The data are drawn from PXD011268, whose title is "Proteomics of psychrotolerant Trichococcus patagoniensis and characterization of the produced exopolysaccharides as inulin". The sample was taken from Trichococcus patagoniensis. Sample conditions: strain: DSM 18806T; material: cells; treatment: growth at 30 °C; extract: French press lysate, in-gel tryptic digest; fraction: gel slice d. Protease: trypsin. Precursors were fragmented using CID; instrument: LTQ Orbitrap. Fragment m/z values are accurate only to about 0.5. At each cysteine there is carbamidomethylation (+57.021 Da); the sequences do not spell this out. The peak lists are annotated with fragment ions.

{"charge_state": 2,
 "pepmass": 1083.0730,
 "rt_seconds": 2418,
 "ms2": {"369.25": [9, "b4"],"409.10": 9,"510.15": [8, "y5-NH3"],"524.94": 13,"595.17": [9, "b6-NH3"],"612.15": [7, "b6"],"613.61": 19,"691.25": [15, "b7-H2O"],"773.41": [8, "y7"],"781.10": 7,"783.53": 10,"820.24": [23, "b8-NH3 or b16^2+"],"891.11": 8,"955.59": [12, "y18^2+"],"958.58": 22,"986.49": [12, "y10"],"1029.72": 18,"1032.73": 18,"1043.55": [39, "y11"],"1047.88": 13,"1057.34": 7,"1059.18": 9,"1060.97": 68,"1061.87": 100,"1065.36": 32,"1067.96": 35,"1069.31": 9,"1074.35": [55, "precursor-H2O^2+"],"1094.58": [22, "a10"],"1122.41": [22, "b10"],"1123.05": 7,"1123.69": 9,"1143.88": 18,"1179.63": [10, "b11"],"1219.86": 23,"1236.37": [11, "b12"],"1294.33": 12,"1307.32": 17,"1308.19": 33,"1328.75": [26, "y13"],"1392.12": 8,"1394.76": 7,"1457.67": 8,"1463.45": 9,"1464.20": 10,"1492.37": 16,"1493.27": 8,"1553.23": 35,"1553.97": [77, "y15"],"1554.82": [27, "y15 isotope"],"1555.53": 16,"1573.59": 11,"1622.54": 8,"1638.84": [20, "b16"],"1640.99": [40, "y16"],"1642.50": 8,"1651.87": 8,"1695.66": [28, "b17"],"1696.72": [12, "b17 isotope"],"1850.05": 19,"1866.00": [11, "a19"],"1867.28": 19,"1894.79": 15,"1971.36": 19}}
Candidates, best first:
#1 [Gln->pyro-Glu]-QGSIRSPQWVGGGVVFGPTPR - 99%
Modified residues: cyclisation to pyroglutamate on the N-terminus
Formula: C98H149N29O27
Calculated monoisotopic mass: 2164.1178 Da
Mass error: +6.3 ppm
Explained intensity: 40%
Backbone bonds with an ion: 11 of 20
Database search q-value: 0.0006
Source protein: Large ribosomal subunit protein uL4 (rplD, A0A2T5IP90)
Organism: Trichococcus patagoniensis
Precursor neutral mass: 2164.131 Da